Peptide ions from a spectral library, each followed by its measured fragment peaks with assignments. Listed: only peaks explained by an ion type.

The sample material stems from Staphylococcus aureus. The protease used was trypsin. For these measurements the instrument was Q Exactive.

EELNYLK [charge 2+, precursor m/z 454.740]
779.429[10] (y6)
650.386[94] (y5)
633.360[18] (y5-17)
631.270[20] (b5-18)
537.302[100] (y4)
520.276[48] (y4-17)
468.209[13] (b4-18)
423.260[57] (y3)
391.197[56] (int LNY)
354.166[15] (b3-18)
278.113[19] (int NY)
260.196[54] (y2)
250.118[22] (int NY-28)
241.082[33] (b2-18)
231.097[24] (a2)
228.134[42] (int LN)
147.113[48] (y1)
136.076[20] (Y immonium)
130.086[29] (y1-17)
129.102[23] (y1-18)
Posterior probability: 0.99

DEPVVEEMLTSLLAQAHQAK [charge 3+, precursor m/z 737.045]
1965.042[50] (y18)
1768.921[100] (y16)
1167.647[53] (y11)
1066.600[25] (y10)
866.483[50] (y8)
753.400[60] (y7)
685.321[34] (int PVVEEM)
554.307[18] (y5)
483.267[30] (y4)
358.158[15] (int VEE)
296.197[15] (int PVV)
245.076[18] (b2)
218.149[14] (y2)
217.082[31] (a2)
197.128[30] (int PV)
169.133[57] (int PV-28)
147.112[11] (y1)
Posterior probability: 0.99

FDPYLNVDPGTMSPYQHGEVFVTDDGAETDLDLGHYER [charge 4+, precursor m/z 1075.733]
3451.489[57] (y31)
3336.462[26] (y30)
3319.451[77] (y30-17)
2950.314[41] (y26)
2863.263[30] (y25)
2052.900[23] (y18)
2019.412[24] (y36^2)
1806.762[26] (y16)
1475.670[35] (y13)
1347.613[68] (y11)
1218.570[78] (y10)
1117.526[55] (y9)
1112.827[100] (y30^3)
1002.499[68] (y8)
889.414[62] (y7)
849.411[50] (b7)
774.387[85] (y6)
750.342[33] (b6)
661.304[80] (y5)
636.300[74] (b5)
604.281[35] (y4)
587.316[44] (int PYLNV)
523.217[35] (b4)
488.249[49] (int PYLN)
467.224[32] (y3)
387.697[33] (y6^2)
376.149[33] (int DPY)
374.206[48] (int PYL)
261.122[97] (int PY)
233.128[88] (int PY-28)
228.134[23] (int LN)
175.118[23] (y1)
Posterior probability: 0.99